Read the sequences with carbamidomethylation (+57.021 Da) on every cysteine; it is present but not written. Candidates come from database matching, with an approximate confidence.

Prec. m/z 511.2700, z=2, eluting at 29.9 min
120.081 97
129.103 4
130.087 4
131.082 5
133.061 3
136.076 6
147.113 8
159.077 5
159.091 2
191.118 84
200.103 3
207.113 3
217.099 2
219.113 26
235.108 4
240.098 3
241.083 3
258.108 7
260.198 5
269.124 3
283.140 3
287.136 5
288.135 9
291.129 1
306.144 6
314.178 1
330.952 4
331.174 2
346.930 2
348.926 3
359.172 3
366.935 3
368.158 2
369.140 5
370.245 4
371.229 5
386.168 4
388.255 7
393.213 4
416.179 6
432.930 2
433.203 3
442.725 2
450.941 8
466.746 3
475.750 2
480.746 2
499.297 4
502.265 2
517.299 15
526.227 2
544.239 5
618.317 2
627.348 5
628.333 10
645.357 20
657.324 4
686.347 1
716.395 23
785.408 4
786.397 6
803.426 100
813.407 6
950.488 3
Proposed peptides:
- AFSAQEQLK (0.99)
Modified residues: none
Theoretical neutral mass: 1020.5240 Da
Bonds covered: 8 of 8
Protein's organism: Homo sapiens
Precursor neutral mass: 1020.525 Da
Residues whose order the peaks leave open: none
Interpreted peaks:
mz,ion
120.081,imm F
129.103,y_1-H2O
130.087,y_1-NH3
131.082,internal SA-CO
147.113,y_1
159.077,internal SA
191.118,a_2
200.103,internal AQ
207.113,internal FS-CO
217.099,internal FS-H2O
219.113,b_2
235.108,internal FS
240.098,internal QE-H2O
258.108,internal QE
260.198,y_2
269.124,internal SAQ-H2O
287.136,internal SAQ
288.135,b_3-H2O
306.144,b_3
314.178,y_5-H2O(2+)
359.172,b_4-H2O
368.158,internal QEQ-H2O
370.245,y_3-H2O
371.229,y_3-NH3
386.168,internal QEQ
388.255,y_3
393.213,y_7-H2O(2+)
416.179,internal SAQE
466.746,y_8-H2O(2+)
475.750,y_8(2+)
502.265,parent-H2O(2+)
517.299,y_4
627.348,y_5-H2O
628.333,y_5-NH3
645.357,y_5
716.395,y_6
786.397,y_7-NH3
803.426,y_7
950.488,y_8

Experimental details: The analysed material came from Homo sapiens. The proteins underwent trypsin digestion. The fragments were produced by HCD.